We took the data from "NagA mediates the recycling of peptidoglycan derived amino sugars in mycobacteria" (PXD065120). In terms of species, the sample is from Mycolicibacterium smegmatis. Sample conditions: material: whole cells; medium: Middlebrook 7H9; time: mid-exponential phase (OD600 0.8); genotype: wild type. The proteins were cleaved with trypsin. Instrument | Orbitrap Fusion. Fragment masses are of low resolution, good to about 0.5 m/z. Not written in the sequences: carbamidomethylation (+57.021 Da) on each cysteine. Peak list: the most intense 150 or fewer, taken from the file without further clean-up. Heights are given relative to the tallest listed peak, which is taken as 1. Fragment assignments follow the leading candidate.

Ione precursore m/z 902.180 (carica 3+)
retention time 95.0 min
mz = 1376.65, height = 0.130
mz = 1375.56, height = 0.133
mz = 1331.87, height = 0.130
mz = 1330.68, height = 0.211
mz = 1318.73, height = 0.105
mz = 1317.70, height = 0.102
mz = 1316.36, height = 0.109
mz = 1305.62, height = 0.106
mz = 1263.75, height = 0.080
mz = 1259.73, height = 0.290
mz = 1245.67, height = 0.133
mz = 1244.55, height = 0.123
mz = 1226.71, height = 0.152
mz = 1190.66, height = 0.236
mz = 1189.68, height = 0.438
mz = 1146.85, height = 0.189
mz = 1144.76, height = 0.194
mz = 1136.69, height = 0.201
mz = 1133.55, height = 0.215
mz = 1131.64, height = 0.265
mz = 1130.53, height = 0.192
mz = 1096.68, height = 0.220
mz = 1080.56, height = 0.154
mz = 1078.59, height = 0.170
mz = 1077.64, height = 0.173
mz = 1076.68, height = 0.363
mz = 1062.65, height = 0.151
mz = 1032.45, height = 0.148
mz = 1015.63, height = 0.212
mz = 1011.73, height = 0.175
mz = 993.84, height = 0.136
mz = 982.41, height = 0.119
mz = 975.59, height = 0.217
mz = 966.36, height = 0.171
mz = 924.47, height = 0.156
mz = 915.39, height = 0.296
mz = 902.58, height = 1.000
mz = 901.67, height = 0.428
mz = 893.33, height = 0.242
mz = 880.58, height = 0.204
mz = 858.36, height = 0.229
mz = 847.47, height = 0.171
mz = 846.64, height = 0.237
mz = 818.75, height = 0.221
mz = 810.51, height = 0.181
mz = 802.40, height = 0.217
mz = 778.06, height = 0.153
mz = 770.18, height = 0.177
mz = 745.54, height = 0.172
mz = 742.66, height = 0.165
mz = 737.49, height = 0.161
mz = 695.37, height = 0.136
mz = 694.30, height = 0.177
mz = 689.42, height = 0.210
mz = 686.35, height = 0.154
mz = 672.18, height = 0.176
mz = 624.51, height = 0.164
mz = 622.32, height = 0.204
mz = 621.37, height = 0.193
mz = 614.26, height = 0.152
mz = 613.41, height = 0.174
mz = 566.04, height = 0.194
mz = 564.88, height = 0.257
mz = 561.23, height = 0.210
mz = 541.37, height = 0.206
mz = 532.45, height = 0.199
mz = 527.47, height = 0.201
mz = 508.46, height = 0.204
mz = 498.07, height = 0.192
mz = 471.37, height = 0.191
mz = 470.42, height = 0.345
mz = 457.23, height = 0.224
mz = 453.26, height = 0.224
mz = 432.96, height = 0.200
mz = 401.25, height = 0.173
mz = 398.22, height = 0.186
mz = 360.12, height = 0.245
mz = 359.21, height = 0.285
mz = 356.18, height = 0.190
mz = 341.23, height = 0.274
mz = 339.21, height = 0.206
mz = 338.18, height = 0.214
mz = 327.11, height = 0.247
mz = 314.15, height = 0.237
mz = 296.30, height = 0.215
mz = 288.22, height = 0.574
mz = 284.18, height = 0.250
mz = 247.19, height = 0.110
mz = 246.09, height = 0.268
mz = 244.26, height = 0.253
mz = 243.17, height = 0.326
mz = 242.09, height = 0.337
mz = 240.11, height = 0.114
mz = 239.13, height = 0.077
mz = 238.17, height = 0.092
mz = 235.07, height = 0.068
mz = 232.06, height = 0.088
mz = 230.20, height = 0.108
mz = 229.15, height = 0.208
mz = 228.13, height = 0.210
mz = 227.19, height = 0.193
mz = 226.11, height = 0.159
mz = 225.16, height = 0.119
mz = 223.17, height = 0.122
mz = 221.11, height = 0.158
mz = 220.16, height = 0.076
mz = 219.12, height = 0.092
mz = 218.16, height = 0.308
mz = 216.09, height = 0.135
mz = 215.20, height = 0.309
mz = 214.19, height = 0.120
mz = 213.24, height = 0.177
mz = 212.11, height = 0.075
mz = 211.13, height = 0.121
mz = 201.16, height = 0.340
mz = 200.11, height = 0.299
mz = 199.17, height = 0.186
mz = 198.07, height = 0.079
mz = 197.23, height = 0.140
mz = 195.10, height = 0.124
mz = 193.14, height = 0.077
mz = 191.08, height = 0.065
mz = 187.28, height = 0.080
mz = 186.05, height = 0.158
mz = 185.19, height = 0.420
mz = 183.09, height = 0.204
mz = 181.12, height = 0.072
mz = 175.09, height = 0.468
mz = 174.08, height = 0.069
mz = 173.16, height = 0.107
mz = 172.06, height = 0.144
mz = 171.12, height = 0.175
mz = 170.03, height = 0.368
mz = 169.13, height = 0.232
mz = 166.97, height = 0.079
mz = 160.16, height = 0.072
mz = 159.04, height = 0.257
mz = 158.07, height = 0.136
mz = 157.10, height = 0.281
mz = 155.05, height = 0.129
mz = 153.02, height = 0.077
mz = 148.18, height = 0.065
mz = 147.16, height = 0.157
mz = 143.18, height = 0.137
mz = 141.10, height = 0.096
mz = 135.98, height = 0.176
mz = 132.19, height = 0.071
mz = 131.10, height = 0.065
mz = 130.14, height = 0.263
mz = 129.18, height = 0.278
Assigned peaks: 175.09 [y1 +R], 288.22 [y2 +I], 561.23 [y5 +GTD], 689.42 [y6 +Q], 802.40 [y7 +L], 1259.73 [y12], 1330.68 [y13 +A], 1076.68 [y22(2+)], 1245.67 [y25(2+) +KPL], 215.20 [b2 +LT], 737.49 [b7], 157.10 [y1-18], 1331.87 [y13 isotope]
Candidate: LTKPLIAAVEGPAIAGGTEILQGTDIR
Confidence: 0.99
Bonds covered: 10 of 26
Protein match: Enoyl-CoA hydratase EchA19 (echA19, A0R4Q3)
Residues: 102-128
Organism: Mycolicibacterium smegmatis
Precursor neutral mass: 2703.518 Da